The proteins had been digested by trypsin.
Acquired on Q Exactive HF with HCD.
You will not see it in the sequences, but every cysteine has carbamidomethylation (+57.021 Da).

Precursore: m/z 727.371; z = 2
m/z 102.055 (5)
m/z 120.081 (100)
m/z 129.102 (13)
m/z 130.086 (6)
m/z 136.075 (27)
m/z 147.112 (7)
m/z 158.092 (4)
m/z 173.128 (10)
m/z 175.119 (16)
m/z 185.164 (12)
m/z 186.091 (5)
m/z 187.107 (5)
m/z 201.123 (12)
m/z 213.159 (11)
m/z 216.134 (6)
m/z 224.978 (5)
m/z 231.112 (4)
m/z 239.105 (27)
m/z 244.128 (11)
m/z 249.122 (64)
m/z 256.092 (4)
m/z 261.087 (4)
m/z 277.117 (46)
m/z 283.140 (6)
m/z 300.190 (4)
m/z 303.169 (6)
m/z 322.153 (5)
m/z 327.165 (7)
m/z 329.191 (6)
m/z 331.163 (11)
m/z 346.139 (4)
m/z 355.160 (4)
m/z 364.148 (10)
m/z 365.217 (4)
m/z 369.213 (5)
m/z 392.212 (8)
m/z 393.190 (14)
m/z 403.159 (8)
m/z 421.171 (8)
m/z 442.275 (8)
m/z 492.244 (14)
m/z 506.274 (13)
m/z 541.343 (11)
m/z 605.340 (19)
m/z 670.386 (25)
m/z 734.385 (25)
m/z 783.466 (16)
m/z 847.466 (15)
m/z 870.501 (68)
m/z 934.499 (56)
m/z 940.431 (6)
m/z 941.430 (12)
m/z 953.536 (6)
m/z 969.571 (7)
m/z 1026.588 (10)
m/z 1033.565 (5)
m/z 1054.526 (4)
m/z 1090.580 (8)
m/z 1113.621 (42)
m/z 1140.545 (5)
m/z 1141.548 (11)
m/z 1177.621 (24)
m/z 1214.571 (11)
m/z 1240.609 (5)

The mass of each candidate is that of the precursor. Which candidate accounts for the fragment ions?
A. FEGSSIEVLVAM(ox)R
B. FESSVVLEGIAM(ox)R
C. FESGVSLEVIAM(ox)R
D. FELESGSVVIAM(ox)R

Best fit: C
The b and y ions that match come to 8 for A, 8 for B, 14 for C and 7 for D.

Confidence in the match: almost certain, 99%
Fragment assignments: 175.119 (y1), 322.153 (y2), 393.190 (y3), 506.274 (y4), 605.340 (y5), 734.385 (y6), 847.466 (y7), 934.499 (y8), 1033.565 (y9), 1090.580 (y10), 1177.621 (y11), 277.117 (b2), 364.148 (b3), 421.171 (b4), 158.092 (y1-NH3), 329.191 (y3-CH4SO), 442.275 (y4-CH4SO), 541.343 (y5-CH4SO), 670.386 (y6-CH4SO), 783.466 (y7-CH4SO), 870.501 (y8-CH4SO), 969.571 (y9-CH4SO), 1026.588 (y10-CH4SO), 1113.621 (y11-CH4SO), 346.139 (b3-H2O), 403.159 (b4-H2O), 249.122 (a2), 173.128 (internal SL-CO), 185.164 (internal VI-CO), 187.107 (internal VS), 201.123 (internal SL), 213.159 (internal VI), 244.128 (internal SGV), 300.190 (internal VSL), 102.055 (imm. E), 120.081 (imm. F)